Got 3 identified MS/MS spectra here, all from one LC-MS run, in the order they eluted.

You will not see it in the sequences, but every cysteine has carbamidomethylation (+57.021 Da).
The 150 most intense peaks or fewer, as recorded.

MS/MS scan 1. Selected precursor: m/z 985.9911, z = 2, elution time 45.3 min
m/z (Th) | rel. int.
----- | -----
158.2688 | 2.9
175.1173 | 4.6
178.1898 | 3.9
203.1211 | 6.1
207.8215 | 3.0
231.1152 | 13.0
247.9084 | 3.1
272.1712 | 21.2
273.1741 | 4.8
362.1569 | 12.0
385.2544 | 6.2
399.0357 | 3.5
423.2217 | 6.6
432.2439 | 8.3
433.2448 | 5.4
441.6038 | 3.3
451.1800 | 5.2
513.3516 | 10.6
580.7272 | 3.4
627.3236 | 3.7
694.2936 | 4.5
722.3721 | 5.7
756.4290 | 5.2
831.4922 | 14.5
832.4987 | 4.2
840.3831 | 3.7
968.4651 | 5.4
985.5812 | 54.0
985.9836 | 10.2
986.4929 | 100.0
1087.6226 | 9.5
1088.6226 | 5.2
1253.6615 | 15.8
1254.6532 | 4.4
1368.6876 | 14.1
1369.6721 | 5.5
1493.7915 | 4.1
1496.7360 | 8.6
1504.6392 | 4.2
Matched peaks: 175.12 (y1 +R); 385.25 (y3 +PL); 513.35 (y4 +K); 756.43 (y7 +GAD); 1253.66 (y12); 627.32 (y12²⁺); 1368.69 (y13 +D); 1496.74 (y14 +Q); 231.12 (b2 +MV); 362.16 (b3 +M); 203.12 (a2); 985.98 (precursor²⁺)
Top candidate: MVMIQDGPQNTGADKPLR [0.99]

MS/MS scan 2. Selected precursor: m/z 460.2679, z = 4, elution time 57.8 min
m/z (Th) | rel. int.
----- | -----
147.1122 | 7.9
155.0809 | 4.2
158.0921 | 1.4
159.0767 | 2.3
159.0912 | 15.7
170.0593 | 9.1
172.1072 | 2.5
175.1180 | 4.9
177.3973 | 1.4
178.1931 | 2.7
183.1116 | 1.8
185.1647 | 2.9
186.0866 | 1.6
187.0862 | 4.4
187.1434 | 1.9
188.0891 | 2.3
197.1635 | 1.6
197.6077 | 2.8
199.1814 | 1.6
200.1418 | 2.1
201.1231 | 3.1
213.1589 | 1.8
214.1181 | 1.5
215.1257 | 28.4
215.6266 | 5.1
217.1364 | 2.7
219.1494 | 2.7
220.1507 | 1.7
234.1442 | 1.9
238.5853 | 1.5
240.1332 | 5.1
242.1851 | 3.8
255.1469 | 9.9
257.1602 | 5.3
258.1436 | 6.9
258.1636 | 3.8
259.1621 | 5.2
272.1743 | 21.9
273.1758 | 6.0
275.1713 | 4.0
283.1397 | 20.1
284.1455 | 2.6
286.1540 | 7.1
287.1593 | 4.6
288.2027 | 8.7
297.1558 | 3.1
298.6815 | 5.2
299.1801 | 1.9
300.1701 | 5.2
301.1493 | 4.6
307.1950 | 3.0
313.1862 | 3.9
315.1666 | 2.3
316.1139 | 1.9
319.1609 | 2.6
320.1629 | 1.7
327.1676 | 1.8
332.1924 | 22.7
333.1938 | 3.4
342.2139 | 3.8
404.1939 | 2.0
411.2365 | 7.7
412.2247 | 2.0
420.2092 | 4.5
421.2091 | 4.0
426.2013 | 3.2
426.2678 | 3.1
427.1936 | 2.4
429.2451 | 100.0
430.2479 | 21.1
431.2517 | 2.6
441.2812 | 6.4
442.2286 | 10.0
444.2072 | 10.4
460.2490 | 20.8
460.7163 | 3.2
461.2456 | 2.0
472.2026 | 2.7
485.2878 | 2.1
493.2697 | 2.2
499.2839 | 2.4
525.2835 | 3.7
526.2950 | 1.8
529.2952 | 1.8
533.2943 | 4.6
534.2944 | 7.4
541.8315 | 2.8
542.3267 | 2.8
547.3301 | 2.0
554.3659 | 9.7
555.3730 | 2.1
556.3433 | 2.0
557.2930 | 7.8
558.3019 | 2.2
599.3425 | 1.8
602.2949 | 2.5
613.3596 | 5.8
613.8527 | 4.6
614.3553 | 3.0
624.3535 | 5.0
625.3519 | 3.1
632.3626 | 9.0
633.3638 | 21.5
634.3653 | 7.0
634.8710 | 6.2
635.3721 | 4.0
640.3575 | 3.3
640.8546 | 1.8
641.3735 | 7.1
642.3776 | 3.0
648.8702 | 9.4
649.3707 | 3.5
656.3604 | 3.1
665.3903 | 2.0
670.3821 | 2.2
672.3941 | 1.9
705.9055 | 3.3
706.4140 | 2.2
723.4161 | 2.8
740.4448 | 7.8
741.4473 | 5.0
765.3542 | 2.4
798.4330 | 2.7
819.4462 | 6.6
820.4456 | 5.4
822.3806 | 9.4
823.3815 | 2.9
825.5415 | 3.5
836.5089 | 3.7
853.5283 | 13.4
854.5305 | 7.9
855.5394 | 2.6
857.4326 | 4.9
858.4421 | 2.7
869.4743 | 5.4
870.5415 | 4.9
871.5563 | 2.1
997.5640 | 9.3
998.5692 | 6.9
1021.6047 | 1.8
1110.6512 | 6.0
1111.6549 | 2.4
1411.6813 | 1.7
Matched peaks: 147.11 (y1 +K); 275.17 (y2 +Q); 332.19 (y3 +G); 429.25 (y4 +P); 215.13 (y4²⁺); 613.36 (y6 +AL); 857.43 (y8 +ED); 493.27 (y9²⁺ +K); 599.34 (y11²⁺ +VL); 705.91 (y14²⁺ +GGV); 300.17 (b2 +WL); 485.29 (b4 +KG); 641.37 (b6 +GV); 740.44 (b7 +V); 853.53 (b8 +L); 1110.65 (b10 +KE); 648.87 (b12²⁺ +DA); 257.16 (y2-H2O); 258.14 (y2-NH3); 315.17 (y3-NH3); 412.22 (y4-NH3); 420.21 (y8-H2O²⁺); 411.24 (b3-NH3); 234.14 (b4-H2O²⁺); 525.28 (b5-NH3); 624.35 (b6-NH3); 723.42 (b7-NH3); 836.51 (b8-NH3); 547.33 (b10-NH3²⁺); 640.36 (b12-NH3²⁺); 272.17 (a2); 155.08 (internal-PG); 158.09 (internal-GQ-CO); 185.16 (internal-VL-CO); 186.09 (internal-GQ); 213.16 (internal-VL); 214.12 (internal-GGV); 242.19 (internal-LK); 283.14 (internal-PGQ); 313.19 (internal-GGVV); 316.11 (internal-EDA); 342.21 (internal-KGGV); 444.21 (internal-KEDA); 159.09 (W immonium); 215.63 (y4²⁺+i); 273.18 (a2+i); 284.15 (internal-PGQ+i); 333.19 (y3+i); 430.25 (y4+i); 431.25 (y4+2i); 625.35 (b6-NH3+i); 640.85 (b12-NH3²⁺+i); 642.38 (b6+i); 649.37 (b12²⁺+i); 741.45 (b7+i); 854.53 (b8+i); 855.54 (b8+2i); 858.44 (y8+i); 1111.65 (b10+i)
Top candidate: WLKGGVVLKEDALPGQK [0.99]

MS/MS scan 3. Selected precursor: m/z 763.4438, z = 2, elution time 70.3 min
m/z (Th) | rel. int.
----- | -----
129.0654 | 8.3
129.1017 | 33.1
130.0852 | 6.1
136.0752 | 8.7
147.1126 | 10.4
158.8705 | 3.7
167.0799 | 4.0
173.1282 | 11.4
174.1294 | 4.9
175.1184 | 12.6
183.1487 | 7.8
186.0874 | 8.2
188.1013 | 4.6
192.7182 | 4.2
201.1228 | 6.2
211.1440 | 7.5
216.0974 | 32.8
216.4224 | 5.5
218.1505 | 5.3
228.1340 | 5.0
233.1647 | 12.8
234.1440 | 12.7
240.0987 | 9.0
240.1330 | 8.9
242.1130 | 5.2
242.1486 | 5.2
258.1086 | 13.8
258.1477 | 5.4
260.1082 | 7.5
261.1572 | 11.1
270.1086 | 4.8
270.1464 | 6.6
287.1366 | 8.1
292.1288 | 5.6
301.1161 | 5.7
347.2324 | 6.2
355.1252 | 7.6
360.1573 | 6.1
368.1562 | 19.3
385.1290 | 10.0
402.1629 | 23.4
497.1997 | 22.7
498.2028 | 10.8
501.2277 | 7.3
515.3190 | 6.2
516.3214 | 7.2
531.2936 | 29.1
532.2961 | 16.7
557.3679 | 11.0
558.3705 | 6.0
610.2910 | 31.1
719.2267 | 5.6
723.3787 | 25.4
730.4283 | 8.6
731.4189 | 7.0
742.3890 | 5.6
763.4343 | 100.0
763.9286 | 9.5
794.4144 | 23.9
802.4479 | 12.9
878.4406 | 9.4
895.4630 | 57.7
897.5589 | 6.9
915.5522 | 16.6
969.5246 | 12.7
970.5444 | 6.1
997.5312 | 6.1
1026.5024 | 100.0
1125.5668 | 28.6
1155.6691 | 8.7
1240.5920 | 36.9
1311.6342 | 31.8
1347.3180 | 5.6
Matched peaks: 147.11 (y1 +K); 234.14 (y2 +S); 347.23 (y3 +I); 557.37 (y5 +PI); 897.56 (y8 +IVQ); 1155.67 (y10 +EE); 258.15 (b2 +KE); 742.39 (b6); 969.52 (b8 +VQ); 129.10 (y1-H2O); 130.09 (y1-NH3); 240.13 (b2-H2O); 558.37 (y5+i)
Top candidate: KELEEIVQPIISK [0.90]

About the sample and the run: The sample comes from Homo sapiens. Recorded for this sample: material: retinal pigment epithelium, organelle-enriched fraction; clinical group: no AMD (Minnesota Grading System stage 1). Proteins were subjected to digestion with trypsin. The data come from Orbitrap Fusion Lumos.